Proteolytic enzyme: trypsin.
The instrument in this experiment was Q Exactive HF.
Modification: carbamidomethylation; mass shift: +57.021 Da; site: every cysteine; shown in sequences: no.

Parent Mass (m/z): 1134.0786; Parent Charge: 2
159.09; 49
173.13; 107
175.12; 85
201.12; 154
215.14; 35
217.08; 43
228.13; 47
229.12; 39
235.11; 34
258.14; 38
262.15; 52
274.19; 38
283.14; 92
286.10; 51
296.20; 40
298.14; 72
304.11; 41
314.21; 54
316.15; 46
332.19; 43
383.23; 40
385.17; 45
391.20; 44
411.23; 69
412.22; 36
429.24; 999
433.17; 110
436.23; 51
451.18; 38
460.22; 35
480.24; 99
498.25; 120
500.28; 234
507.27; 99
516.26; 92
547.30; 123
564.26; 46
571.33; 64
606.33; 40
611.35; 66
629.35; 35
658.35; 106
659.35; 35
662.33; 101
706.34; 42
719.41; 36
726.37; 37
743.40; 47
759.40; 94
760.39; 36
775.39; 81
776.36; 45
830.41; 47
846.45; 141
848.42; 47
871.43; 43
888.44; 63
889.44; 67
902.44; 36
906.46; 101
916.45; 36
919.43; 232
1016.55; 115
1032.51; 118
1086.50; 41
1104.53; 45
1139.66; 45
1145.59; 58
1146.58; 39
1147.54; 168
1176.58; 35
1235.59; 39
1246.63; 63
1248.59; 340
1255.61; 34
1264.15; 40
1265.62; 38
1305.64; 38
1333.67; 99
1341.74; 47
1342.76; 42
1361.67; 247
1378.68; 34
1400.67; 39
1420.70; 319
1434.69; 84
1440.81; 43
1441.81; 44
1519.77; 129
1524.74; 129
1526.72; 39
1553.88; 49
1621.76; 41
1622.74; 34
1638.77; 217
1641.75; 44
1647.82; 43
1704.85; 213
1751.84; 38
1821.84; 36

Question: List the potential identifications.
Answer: SLIDSINYLTDICTSAAPGQK
Assignment confidence: 0.90
Could also be: none found

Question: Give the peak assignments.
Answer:
429.24	y4
1248.59	y12
1361.67	y13
500.28	y5
919.43	y9
1638.77	y15
1147.54	y11
201.12	b2
1524.74	y14
498.25	b5-H2O
1032.51	y10
173.13	a2
658.35	y7
906.46	b8
759.40	y8
283.14	internal PGQ
516.26	b5
298.14	internal IDS-H2O
411.23	b4-H2O
889.44	b8-H2O isotope
888.44	b8-H2O
314.21	b3
743.40	b7
228.13	internal IN
316.15	internal IDS
391.20	internal INY
217.08	internal TD
332.19	y3
1621.76	y15-NH3
296.20	b3-H2O
229.12	internal ID
258.14	y2-NH3
726.37	b7-NH3
412.22	y4-NH3
215.14	internal LT
629.35	b6